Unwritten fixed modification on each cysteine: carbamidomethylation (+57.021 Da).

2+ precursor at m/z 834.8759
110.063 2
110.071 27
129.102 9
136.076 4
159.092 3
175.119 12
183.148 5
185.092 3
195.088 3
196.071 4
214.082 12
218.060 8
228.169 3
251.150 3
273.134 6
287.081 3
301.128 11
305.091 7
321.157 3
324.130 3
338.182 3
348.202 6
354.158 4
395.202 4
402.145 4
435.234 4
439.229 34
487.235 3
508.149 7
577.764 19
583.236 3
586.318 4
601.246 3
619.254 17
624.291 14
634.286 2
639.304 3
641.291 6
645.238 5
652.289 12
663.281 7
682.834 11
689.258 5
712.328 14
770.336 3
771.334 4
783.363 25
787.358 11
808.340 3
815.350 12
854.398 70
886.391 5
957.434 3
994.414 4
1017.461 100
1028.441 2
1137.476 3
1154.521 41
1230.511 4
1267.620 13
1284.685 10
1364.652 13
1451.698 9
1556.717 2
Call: GCSPLHYAAASDTYR, probability 0.99
PTMs: only the fixed ones | Monoisotopic mass: 1667.7362 Da | Precursor error: +0.6 ppm | Share of listed intensity explained: 79% | Backbone bonds with an ion: 12 of 14 | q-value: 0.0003
Annotated peaks:
- 1017.461: y9
- 854.398: y8
- 1154.521: y10
- 439.229: y3
- 110.071: H immonium
- 783.363: y7
- 577.764: y10^2
- 624.291: a6
- 712.328: y6
- 1267.620: y11
- 1364.652: y12
- 175.119: y1
- 652.289: b6
- 815.350: b7
- 682.834: y12^2
- 787.358: a7
- 301.128: internal-HY
- 1451.698: y13
- 218.060: b2
- 305.091: b3
- 273.134: internal-HY-CO
- 641.291: y5
- 348.202: internal-PLH
- 886.391: b8
- 435.234: internal-SPLH
- 402.145: b4
- 136.076: Y immonium
- 1230.511: b12
- 287.081: b3-H2O
- 251.150: internal-LH
- 338.182: y2
- 185.092: internal-SP
- 321.157: y2-NH3
- 957.434: b9
- 634.286: b6-H2O

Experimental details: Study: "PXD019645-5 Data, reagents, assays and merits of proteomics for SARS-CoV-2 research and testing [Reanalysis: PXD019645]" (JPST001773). The protein sample was treated with trypsin for digestion. What were the spectra measured on? Orbitrap Fusion Lumos.